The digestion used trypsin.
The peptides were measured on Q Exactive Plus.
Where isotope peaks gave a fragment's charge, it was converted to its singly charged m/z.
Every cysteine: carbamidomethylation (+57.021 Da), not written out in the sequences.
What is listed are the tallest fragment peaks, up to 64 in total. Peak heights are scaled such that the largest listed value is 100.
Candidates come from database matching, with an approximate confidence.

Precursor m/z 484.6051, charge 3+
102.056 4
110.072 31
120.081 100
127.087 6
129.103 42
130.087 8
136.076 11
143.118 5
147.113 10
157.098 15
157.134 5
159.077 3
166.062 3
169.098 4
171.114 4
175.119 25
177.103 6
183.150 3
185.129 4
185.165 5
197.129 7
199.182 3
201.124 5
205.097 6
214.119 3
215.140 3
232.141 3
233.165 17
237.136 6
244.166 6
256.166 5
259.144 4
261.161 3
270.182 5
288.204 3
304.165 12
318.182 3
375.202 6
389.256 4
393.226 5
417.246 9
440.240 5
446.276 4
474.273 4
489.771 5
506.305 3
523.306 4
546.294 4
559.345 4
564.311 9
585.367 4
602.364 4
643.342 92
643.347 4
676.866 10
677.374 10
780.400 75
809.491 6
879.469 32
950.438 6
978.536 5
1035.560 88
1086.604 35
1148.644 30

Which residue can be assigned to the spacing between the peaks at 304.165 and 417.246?
The distance between the peaks is 113.081, which fits the residue mass of leucine or isoleucine (L/I), 113.084.

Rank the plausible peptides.
  VGFIGVVHPELER: high, 99%

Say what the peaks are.
- 102.056: E immonium
- 110.072: H immonium
- 120.081: F immonium
- 129.103: a2
- 143.118: internal-IG-CO
- 157.098: b2
- 171.114: internal-IG
- 175.119: y1
- 177.103: internal-GF-CO
- 205.097: internal-GF
- 233.165: internal-FI-CO
- 237.136: internal-VH
- 256.166: internal-GVV
- 261.161: internal-FI
- 270.182: internal-IGV
- 304.165: b3
- 318.182: internal-GFI
- 375.202: internal-GFIG
- 389.256: a4
- 393.226: internal-GVVH
- 417.246: b4
- 440.240: y7^2
- 446.276: a5
- 474.273: b5
- 489.771: y8^2
- 546.294: y4
- 643.342: y5
- 676.866: y12^2
- 677.374: y12^2 iso1
- 780.400: y6
- 879.469: y7
- 978.536: y8
- 1035.560: b10
- 1148.644: b11

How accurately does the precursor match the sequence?
Theoretical m/z = 484.6050, thus error = +0.2 ppm.

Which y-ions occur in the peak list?
y1, y4, y5, y6, y7, y8 and y12.